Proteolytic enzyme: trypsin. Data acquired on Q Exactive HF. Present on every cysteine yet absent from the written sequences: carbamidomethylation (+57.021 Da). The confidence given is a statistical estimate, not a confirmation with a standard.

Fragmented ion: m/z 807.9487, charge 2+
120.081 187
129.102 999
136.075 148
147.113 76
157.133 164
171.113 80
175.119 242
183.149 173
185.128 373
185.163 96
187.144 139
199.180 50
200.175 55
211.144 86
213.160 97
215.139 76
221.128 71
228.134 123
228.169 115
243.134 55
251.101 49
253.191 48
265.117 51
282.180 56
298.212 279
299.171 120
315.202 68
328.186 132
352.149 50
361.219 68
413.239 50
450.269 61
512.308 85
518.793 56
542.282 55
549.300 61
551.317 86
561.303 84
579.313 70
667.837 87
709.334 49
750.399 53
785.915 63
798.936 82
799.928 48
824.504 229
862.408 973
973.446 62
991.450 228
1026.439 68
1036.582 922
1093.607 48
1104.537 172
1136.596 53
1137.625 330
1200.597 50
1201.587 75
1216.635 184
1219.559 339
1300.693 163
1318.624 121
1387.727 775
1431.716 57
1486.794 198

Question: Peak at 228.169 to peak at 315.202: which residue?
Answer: The residue mass of serine (S) is 87.032, which matches the gap of 87.033.

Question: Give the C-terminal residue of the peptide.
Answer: Arginine, i.e. R.

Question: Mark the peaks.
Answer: 175.119 [y1+]; 824.504 [y6+]; 1036.582 [y8+]; 518.793 [y8++]; 1137.625 [y9+]; 1300.693 [y10+]; 1387.727 [y11+]; 1486.794 [y12+]; 228.169 [b2+]; 315.202 [b3+]; 579.313 [b5+]; 211.144 [b2-NH3+]; 561.303 [b5-H2O+]; 200.175 [a2+]; 551.317 [a5+]; 798.936 [precursor-H2O++]; 352.149 [internal SYT]; 120.081 [Imm-F]; 136.075 [Imm-Y]

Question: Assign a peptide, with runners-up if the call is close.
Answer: KVSYTPDYIFLLR
P(correct): 0.99
Probably co-isolated: AILVDLEPGTMDSVR (2+, m/z 808.42): 185.128 [b2+]; 298.212 [b3+]; 361.219 [y3+]; 512.308 [b5+]; 862.408 [y8+]; 991.450 [y9+]; 1104.537 [y10+]; 1219.559 [y11+]; 1318.624 [y12+]; 1431.716 [y13+]